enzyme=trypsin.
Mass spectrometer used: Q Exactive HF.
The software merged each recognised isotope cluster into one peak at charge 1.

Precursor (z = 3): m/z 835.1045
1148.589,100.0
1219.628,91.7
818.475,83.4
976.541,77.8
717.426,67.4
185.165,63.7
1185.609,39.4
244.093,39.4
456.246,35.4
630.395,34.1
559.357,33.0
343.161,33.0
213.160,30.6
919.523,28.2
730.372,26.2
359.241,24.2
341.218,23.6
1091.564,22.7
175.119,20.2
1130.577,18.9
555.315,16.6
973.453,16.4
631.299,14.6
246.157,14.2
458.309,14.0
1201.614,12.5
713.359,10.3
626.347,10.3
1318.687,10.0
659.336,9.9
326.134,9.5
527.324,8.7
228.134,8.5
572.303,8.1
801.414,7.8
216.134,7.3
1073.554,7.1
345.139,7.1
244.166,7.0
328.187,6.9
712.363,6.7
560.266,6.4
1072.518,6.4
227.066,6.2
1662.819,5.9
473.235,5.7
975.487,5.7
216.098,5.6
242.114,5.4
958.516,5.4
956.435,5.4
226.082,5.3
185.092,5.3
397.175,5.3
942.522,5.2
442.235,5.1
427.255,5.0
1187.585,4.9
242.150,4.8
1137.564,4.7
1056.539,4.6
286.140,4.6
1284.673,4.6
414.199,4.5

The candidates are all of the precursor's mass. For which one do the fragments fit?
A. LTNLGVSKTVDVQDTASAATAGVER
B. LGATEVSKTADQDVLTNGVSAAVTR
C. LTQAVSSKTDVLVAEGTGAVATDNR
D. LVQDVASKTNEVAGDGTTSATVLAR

Choice D, LVQDVASKTNEVAGDGTTSATVLAR. The b and y ion matches total 1 for A, 5 for B, 1 for C and 23 for D.

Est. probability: 99%
Marked peaks: 175.119 [y1+], 185.165 [a2+], 213.160 [b2+], 216.098 [internal TN], 216.134 [internal SK], 228.134 [internal VQ], 244.093 [internal QD], 246.157 [y2+], 286.140 [internal DVA], 341.218 [b3+], 343.161 [internal VQD], 345.139 [internal TNE], 359.241 [y3+], 414.199 [internal QDVA], 456.246 [b4+], 458.309 [y4+], 473.235 [internal KTNE], 555.315 [b5+], 559.357 [y5+], 626.347 [b6+], 630.395 [y6+], 717.426 [y7+], 818.475 [y8+], 919.523 [y9+], 942.522 [b9+], 976.541 [y10+], 1073.554 [y11-H2O+], 1091.564 [y11+], 1130.577 [y12-H2O+], 1137.564 [y23-NH3++], 1148.589 [y12+], 1185.609 [b11+], 1201.614 [y13-H2O+], 1219.628 [y13+], 1284.673 [b12+], 1318.687 [y14+], 1662.819 [y17+]